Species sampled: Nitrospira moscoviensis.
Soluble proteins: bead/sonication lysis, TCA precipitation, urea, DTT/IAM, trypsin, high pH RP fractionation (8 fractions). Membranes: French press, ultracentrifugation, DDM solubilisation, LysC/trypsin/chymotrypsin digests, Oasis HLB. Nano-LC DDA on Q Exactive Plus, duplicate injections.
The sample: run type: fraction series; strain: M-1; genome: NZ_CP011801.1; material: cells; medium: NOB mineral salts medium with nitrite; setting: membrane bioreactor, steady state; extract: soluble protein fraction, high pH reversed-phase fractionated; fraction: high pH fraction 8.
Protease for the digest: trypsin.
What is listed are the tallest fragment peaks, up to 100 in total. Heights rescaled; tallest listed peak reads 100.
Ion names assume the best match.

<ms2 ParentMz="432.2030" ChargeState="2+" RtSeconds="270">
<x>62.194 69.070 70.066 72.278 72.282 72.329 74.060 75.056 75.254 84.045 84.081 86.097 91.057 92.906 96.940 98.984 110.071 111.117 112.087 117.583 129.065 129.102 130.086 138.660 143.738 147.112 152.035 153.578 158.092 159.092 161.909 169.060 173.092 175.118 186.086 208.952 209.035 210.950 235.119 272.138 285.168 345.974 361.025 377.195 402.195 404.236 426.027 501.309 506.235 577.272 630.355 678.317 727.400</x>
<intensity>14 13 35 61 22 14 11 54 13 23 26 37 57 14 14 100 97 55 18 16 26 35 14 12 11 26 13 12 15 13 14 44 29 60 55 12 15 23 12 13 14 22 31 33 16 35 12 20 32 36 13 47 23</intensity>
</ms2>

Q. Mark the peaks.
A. 74.060 [imm(T)], 84.045 [imm(E-18)], 112.087 [imm(R-17)], 158.092 [a2], 169.060 [b2-17], 175.118 [y1], 186.086 [b2], 377.195 [y3], 506.235 [y4], 577.272 [y5], 678.317 [y6]

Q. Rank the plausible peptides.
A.
1) GQTAEMAR (99%)

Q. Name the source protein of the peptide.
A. sulfate adenylyltransferase (cysNC, A0A0K2G723), residues 509 to 516.

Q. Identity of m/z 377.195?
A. Identity of m/z 377.195: y3 - the last 3 residues (MAR), charge 1+.

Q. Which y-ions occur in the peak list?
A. y1, y3, y4, y5 and y6.